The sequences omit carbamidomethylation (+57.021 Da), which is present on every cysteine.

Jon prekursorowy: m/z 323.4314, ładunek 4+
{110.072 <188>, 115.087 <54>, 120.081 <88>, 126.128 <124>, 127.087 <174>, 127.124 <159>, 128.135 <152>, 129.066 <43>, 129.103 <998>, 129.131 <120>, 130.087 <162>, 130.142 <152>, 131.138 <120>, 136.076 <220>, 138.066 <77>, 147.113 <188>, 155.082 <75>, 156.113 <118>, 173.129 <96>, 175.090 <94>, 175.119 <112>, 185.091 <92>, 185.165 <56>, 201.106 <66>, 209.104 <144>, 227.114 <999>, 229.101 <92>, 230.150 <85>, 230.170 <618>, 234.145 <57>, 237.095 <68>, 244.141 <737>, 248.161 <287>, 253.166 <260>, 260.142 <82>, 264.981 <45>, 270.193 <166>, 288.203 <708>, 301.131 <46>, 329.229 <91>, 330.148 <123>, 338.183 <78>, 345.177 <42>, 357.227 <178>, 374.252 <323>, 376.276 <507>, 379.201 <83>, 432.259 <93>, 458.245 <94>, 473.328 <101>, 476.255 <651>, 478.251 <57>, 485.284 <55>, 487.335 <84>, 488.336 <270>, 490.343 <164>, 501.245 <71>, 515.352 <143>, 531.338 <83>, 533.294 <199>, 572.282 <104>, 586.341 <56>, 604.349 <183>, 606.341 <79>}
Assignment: SRIQAMKPMTK
Assignment confidence: firm
Competing matches: none found
Mods: none
Precursor error: +1.3 ppm
Explained intensity: 41%
Cleavages seen: 8 of 10
Protein: ADP-ribosylation factor-like protein 6-interacting protein 4 (ARL6IP4, Q66PJ3)
Organism: Homo sapiens
Neutral mass: 1289.696 Da
Peak identities: y1-H2O = 129.103; y1-NH3 = 130.087; y1 = 147.113; b2-NH3 = 227.114; y2-H2O = 230.150; b2 = 244.141; y2 = 248.161; a3 = 329.229; int(PMT) = 330.148; b3 = 357.227; y3 = 379.201; y4-H2O = 458.245; y4 = 476.255; b4 = 485.284; y5-H2O = 586.341; y5 = 604.349

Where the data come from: Sample species: Homo sapiens. Sample details: strain: HEK293T; material: cells; method: Q Exactive, data-dependent MS/MS. Proteolysis was carried out with trypsin. Peptide fragmentation: HCD.